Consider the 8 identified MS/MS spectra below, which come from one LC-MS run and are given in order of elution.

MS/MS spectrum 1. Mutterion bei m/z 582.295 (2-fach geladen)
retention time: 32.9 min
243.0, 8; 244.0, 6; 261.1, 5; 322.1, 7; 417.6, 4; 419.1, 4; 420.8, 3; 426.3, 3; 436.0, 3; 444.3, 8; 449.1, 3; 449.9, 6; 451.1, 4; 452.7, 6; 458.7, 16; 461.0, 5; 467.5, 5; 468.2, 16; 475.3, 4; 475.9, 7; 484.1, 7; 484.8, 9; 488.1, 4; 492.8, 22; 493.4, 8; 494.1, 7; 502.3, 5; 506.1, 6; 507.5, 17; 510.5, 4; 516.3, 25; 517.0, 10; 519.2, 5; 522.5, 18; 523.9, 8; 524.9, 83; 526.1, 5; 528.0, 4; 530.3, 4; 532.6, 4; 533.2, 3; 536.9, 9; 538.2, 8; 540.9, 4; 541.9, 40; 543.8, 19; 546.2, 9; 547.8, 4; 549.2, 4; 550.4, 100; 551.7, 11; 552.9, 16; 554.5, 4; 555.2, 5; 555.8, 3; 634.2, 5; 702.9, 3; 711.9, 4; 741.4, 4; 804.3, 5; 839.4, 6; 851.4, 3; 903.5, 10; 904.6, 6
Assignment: DM(ox)RSKGLVQN (0.99)
Monoisotopic mass: 1162.5765 Da | Cleavages seen: 6 of 9 | Protein's organism: Schizosaccharomyces pombe | Residues whose order the peaks leave open: M2-R3, G6-L7, Q9-N10
Marked peaks: 261.1 (y2+), 419.1 (b3+), 506.1 (b4+), 524.9 (y9++), 530.3 (y5+), 634.2 (b5+), 804.3 (b7+), 903.5 (b8+), 904.6 (b8+ isotope)

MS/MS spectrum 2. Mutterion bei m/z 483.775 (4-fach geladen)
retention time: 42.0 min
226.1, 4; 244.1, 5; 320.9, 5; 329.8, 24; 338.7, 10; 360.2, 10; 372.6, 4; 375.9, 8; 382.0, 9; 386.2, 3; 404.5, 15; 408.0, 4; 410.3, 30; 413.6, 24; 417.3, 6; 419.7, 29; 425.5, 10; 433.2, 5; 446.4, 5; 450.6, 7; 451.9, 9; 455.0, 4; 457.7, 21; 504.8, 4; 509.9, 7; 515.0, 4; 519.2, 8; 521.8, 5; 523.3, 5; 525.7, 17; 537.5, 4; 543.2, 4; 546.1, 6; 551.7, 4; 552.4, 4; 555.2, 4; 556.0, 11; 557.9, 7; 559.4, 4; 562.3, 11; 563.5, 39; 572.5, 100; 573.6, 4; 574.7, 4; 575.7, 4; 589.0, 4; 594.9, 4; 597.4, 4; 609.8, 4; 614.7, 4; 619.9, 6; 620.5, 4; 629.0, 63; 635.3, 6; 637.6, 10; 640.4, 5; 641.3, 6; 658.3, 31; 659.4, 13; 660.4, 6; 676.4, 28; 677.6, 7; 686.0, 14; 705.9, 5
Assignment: DKLKKQATETINTTVNK (0.99)
Monoisotopic mass: 1931.0688 Da | Cleavages seen: 4 of 16 | Protein's organism: Schizosaccharomyces pombe | Residues whose order the peaks leave open: D1-T10, V15-K17
Marked peaks: 338.7 (y6++), 360.2 (y3+), 382.0 (b10+++), 457.7 (b8++ or b12+++), 562.3 (y5+), 563.5 (b10-H2O++), 572.5 (b10++), 629.0 (b11++), 658.3 (y6-H2O+), 659.4 (y6-H2O+ isotope), 676.4 (y6+), 686.0 (b12++)

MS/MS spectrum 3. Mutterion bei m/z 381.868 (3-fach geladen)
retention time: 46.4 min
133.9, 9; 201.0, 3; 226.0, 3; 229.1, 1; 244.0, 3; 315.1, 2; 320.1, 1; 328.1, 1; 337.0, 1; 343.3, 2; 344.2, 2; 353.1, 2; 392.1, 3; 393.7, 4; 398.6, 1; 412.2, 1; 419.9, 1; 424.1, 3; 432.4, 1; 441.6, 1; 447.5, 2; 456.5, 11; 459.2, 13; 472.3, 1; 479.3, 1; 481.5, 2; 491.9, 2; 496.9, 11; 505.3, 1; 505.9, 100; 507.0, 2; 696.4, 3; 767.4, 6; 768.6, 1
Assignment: DKAPKIEEVD (0.99)
Monoisotopic mass: 1142.5819 Da | Cleavages seen: 4 of 9 | Protein's organism: Schizosaccharomyces pombe | Residues whose order the peaks leave open: D1-K2, A3-E7
Marked peaks: 133.9 (y1+), 226.0 (b2-H2O+), 244.0 (b2+), 344.2 (y3-H2O+), 392.1 (b7++), 456.5 (b8++), 496.9 (b9-H2O++), 505.9 (b9++)

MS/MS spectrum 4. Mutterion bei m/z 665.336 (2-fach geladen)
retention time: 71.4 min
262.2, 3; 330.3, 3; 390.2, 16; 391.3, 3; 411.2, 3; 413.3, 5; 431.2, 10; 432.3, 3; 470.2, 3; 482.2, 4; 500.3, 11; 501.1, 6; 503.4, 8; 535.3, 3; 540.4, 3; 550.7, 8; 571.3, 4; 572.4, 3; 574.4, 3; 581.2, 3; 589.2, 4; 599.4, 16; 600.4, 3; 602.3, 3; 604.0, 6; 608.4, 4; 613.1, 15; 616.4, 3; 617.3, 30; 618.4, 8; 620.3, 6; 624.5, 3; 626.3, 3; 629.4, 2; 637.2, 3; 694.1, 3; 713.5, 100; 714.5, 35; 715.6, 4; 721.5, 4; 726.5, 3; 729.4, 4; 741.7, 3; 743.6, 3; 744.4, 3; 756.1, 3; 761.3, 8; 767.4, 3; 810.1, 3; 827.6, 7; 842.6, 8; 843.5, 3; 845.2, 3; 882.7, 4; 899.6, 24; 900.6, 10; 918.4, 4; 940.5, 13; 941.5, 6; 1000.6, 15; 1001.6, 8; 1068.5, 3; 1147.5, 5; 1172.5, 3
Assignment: DDVTGEPLIQRS (0.99)
Monoisotopic mass: 1328.6572 Da | Cleavages seen: 9 of 11 | Protein's organism: Schizosaccharomyces pombe | Residues whose order the peaks leave open: D1-V3
Marked peaks: 262.2 (y2+), 330.3 (b3+), 390.2 (y3+), 391.3 (y3+ isotope), 413.3 (b4-H2O+), 431.2 (b4+), 432.3 (b4+ isotope), 470.2 (b5-H2O+), 503.4 (y4+), 613.1 (b11++), 616.4 (y5+), 617.3 (b6+), 618.4 (b6+ isotope), 713.5 (y6+), 714.5 (y6+ isotope), 842.6 (y7+), 843.5 (y7+ isotope), 899.6 (y8+), 900.6 (y8+ isotope), 940.5 (b9+), 941.5 (b9+ isotope), 1000.6 (y9+), 1001.6 (y9+ isotope), 1068.5 (b10+)

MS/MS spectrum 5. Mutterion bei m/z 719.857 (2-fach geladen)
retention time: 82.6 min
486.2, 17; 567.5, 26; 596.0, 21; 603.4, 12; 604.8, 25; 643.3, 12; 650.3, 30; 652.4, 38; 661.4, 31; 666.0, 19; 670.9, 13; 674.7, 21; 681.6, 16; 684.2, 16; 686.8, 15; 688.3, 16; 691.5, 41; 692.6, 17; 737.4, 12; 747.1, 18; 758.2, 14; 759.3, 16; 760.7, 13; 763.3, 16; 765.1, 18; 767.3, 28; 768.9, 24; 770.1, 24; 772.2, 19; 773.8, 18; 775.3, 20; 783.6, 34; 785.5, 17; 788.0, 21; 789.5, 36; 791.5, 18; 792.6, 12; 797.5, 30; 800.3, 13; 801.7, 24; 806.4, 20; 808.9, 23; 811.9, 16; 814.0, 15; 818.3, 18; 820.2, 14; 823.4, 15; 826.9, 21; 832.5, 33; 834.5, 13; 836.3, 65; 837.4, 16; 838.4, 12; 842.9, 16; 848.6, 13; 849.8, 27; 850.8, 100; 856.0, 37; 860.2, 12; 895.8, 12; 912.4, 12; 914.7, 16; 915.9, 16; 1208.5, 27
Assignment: DFSKATSVNEELV (0.90)
Monoisotopic mass: 1437.6987 Da | Cleavages seen: 5 of 12 | Protein's organism: Schizosaccharomyces pombe | Residues whose order the peaks leave open: D1-T6, N9-E11
Marked peaks: 603.4 (y5+), 650.3 (b6+), 661.4 (b12++), 737.4 (b7+), 789.5 (y7+), 818.3 (b8-H2O+), 836.3 (b8+), 837.4 (b8+ isotope), 1208.5 (b11+)

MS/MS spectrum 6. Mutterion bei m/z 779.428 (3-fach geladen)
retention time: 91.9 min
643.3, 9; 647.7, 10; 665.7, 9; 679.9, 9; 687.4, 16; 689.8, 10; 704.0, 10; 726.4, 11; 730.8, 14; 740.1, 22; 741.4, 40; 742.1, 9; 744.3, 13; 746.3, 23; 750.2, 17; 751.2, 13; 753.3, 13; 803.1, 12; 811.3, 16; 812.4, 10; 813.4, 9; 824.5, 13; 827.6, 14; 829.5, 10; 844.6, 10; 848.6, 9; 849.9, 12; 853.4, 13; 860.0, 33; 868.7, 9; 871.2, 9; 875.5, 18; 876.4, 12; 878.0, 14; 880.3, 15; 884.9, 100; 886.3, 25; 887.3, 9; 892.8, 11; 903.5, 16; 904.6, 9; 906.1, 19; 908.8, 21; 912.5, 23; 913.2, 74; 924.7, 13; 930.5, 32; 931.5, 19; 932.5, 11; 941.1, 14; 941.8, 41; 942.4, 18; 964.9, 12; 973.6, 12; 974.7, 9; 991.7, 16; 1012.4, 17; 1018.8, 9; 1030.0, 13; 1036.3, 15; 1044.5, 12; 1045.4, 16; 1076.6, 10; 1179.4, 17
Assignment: DYLEQKVAAFKIPKKFYFT (0.85)
Monoisotopic mass: 2335.2616 Da | Cleavages seen: 4 of 18 | Protein's organism: Schizosaccharomyces pombe | Residues whose order the peaks leave open: Y2-E4, K6-I12, P13-T19
Marked peaks: 704.0 (b12++), 741.4 (y18+++), 844.6 (y14++), 908.8 (y15++), 930.5 (y7+), 931.5 (y7+ isotope)

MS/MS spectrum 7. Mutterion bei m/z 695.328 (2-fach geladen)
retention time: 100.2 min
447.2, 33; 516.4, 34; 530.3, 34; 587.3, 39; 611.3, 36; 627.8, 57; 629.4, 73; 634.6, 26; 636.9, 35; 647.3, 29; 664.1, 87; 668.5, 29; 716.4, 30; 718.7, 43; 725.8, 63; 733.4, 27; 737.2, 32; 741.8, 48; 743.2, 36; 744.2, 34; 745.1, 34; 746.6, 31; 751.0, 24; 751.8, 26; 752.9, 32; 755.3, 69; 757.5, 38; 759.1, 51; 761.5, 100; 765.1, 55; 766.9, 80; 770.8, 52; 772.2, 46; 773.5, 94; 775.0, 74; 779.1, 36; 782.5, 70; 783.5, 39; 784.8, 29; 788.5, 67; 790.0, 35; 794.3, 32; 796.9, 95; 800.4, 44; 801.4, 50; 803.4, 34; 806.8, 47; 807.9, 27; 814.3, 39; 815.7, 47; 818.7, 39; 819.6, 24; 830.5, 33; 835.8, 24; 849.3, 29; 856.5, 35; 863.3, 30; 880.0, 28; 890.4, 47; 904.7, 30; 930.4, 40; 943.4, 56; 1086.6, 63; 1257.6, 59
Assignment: DSPSLENSLSNLN (0.99)
Monoisotopic mass: 1388.6420 Da | Cleavages seen: 5 of 12 | Protein's organism: Schizosaccharomyces pombe | Residues whose order the peaks leave open: D1-L5, S8-L9, S10-L12
Marked peaks: 447.2 (y4+), 629.4 (b6+), 647.3 (y6+), 743.2 (b7+), 890.4 (y8+), 943.4 (b9+), 1257.6 (b12+)

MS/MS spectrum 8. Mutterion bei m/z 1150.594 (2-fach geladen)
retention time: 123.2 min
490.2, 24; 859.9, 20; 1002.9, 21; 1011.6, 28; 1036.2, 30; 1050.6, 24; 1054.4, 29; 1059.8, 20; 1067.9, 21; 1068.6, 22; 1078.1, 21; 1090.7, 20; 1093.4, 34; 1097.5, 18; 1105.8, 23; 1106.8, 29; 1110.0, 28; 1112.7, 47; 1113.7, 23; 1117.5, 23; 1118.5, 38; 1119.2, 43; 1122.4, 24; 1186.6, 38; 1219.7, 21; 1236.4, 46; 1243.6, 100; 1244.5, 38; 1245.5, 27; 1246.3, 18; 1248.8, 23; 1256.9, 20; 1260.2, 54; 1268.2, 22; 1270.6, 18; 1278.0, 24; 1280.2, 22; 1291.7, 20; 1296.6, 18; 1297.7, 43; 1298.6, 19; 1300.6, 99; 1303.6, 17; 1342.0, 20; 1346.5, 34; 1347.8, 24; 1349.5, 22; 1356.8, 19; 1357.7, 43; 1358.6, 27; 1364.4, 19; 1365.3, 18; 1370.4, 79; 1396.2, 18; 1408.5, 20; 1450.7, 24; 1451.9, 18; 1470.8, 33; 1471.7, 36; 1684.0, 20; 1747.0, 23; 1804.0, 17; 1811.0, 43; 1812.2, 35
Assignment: DM(ox)KLLNVLSRYTSC(cam)IGPGLF (0.99)
Monoisotopic mass: 2299.1705 Da | Cleavages seen: 8 of 19 | Protein's organism: Schizosaccharomyces pombe | Residues whose order the peaks leave open: M2-L5, N6-V7, Y11-T12, S13-I15, G16-F20
Marked peaks: 490.2 (y5+), 1093.4 (y19++), 1186.6 (b10+), 1270.6 (y11+), 1357.7 (y12+), 1358.6 (y12+ isotope), 1450.7 (b12+), 1470.8 (y13+), 1471.7 (y13+ isotope), 1684.0 (y15+), 1811.0 (b15+), 1812.2 (b15+ isotope)

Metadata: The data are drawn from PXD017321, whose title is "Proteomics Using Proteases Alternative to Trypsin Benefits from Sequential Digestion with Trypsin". The material is from Schizosaccharomyces pombe OY26. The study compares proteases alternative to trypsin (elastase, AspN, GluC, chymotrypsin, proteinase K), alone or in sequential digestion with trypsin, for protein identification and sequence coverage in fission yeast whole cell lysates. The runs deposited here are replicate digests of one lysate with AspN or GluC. Sample details: strain: oy26; material: whole cell lysate; extract: in-gel digest with AspN. The proteins had been digested by Asp-N. Peptides were fragmented with CID and the spectra were recorded on LTQ Orbitrap Elite. Expect fragment mass errors of up to 0.5 m/z.